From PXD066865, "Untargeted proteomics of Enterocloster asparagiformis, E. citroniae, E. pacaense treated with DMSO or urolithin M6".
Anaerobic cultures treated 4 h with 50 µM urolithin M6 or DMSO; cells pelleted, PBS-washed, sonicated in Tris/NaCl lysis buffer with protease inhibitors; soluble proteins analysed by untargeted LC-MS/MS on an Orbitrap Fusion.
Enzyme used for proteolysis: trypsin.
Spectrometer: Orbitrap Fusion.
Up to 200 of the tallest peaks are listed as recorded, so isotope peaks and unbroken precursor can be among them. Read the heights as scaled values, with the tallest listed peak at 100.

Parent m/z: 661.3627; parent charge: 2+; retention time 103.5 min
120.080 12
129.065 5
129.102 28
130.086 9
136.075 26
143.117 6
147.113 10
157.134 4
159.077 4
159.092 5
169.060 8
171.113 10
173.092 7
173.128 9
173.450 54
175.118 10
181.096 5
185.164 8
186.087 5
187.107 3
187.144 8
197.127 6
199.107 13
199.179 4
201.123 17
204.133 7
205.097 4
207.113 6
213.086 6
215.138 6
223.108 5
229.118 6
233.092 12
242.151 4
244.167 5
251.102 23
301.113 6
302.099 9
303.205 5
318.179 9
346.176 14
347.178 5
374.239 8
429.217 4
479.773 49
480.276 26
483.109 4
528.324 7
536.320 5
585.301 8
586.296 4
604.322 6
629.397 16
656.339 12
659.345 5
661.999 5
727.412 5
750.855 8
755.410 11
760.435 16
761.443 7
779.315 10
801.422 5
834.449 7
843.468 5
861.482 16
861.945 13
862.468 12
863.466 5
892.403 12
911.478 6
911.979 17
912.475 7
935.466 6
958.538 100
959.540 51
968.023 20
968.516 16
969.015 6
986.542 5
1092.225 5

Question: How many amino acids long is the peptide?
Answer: It has 13 residues.

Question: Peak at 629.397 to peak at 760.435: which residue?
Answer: The separation is 131.038, consistent with methionine (M) at residue mass 131.040.

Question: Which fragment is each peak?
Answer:
ion	m/z
y1	147.113
y2	204.133
y3	303.205
y4	374.239
y7	629.397
y8	760.435
y9	861.482
y10	958.538
y10^2+	479.773
y11^2+	536.320
b2	251.102
y1-H2O	129.102
y1-NH3	130.086
y2-NH3	187.107
y9-H2O	843.468
b2-H2O	233.092
b3-H2O	346.176
a2	223.108
int VA-CO	143.117
int VA	171.113
int SI-CO	173.128
int PT-H2O	181.096
int PT	199.107
int SI	201.123
imm Y	136.075
b3-H2O isotope	347.178
y10^2+ isotope	480.276
y8 isotope	761.443
y10 isotope	959.540

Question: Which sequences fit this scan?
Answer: YSIPTMGVVAVGK
Confidence in the match: very high, 99%
Could also be: n/a

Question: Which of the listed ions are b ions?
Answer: b2.